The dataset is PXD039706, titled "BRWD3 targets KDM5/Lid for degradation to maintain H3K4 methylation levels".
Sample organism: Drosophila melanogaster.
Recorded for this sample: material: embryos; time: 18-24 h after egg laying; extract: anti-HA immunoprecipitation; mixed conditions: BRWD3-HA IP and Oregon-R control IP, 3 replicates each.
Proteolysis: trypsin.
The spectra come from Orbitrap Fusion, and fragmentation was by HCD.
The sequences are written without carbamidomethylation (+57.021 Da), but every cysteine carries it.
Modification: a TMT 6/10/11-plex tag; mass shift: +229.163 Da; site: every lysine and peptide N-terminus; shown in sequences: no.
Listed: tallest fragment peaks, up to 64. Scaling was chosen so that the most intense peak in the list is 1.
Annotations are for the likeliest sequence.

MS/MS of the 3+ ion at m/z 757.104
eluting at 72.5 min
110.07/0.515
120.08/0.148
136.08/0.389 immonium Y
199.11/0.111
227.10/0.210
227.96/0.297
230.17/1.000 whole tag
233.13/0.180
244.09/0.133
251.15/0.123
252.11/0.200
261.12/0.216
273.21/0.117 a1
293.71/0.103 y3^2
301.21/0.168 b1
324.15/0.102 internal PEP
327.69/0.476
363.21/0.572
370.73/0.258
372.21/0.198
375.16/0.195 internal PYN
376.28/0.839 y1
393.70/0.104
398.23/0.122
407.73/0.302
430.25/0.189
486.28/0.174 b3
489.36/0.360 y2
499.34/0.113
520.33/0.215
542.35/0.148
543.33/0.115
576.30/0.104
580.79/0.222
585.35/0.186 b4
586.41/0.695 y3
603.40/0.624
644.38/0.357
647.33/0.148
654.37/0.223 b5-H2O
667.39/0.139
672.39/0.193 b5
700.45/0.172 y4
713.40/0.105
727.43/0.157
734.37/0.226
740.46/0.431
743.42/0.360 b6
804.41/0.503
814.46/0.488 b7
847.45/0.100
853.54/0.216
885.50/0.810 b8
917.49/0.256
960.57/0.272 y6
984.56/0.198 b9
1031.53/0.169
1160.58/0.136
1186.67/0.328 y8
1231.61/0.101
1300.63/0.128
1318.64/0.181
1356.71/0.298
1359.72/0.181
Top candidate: ANAVSAAAVVPEPYNPLK
Match probability: 99%
Close rivals: none close
Formula: C98[13C]8H171N23[15N]2O29
Calculated mass: 2268.2884 Da
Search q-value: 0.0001
From protein: Caprin homolog (Capr, Q9I7D3)
Position in protein: 93-110
Taxon: Drosophila melanogaster
Residues whose order the peaks leave open: N2-A3, P11-E12, P13-Y14